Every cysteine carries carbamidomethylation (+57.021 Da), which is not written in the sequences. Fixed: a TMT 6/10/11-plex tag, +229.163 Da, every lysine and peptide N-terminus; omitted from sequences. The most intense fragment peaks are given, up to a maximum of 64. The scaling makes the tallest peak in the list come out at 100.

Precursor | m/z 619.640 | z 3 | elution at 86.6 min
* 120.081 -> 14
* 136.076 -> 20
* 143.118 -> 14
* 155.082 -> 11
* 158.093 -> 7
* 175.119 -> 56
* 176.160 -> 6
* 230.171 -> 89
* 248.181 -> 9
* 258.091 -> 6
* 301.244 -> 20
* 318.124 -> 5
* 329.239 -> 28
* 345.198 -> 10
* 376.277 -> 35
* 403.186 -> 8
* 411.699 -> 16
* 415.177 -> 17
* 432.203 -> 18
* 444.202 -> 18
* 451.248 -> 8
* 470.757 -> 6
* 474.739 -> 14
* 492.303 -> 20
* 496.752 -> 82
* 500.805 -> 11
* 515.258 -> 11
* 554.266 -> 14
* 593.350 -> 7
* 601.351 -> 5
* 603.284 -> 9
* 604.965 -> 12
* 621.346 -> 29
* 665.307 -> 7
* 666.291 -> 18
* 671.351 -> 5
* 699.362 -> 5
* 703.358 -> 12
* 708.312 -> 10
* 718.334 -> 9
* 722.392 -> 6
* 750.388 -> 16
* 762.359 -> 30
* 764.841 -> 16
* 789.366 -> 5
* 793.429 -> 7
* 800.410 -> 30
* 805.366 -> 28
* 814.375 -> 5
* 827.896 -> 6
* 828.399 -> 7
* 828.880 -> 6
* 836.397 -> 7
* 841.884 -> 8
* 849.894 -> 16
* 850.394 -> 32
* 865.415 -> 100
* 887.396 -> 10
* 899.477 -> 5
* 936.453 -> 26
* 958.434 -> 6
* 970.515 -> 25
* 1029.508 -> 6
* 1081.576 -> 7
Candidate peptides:
- VYEEDAVPGLTPCR with a sodium ion in place of a proton (+21.982 Da) (unlocalised)	90%
Organism: Mus musculus
Neutral mass: 1855.898 Da
Fragment ions: 230.17 tag ion; 175.12 y(1); 800.41 y(7); 621.35 b(3); 329.24 b(1); 970.52 y(9); 136.08 immonium Y; 301.24 a(1); 492.30 b(2); 432.20 y(3); 415.18 y(3)-NH3; 764.84 y(13)^2; 750.39 b(4); 554.27 y(10)^2; 703.36 y(6); 887.40 b(5); 593.35 a(3); 158.09 y(1)-NH3; 722.39 a(4); 958.43 b(6); 899.48 y(8); 318.12 y(2)-NH3

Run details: Sample source (organism): Mus musculus. Digest: trypsin. Recorded on Orbitrap Fusion Lumos.